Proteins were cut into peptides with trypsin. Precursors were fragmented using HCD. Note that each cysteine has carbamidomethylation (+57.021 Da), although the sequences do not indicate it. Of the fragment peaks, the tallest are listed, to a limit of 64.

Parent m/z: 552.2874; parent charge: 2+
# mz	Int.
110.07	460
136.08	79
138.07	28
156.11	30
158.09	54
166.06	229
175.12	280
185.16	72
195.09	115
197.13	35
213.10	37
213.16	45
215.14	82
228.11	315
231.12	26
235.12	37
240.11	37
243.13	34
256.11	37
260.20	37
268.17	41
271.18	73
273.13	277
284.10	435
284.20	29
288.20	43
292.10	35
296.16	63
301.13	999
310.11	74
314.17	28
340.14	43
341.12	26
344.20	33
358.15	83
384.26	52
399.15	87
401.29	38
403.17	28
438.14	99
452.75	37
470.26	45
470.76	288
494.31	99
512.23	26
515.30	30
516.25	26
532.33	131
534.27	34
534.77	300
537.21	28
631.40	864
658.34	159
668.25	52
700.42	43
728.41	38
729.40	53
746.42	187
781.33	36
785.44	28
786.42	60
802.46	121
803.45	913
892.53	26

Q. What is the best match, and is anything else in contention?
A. YHGN[Deamidated]VMLLR - very strong

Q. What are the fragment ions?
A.
175.12  y1
288.20  y2
401.29  y3
532.33  y4
631.40  y5
746.42  y6
803.45  y7
470.76  y8^2+
301.13  b2
358.15  b3
158.09  y1-NH3
271.18  y2-NH3
384.26  y3-NH3
515.30  y4-NH3
729.40  y6-NH3
786.42  y7-NH3
340.14  b3-H2O
273.13  a2
195.09  HG internal
231.12  VM internal
310.11  HGN[Deamidated] internal
344.20  VML internal
403.17  GN[Deamidated]VM internal
110.07  H immonium
136.08  Y immonium

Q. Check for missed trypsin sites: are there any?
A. Missed cleavages: none.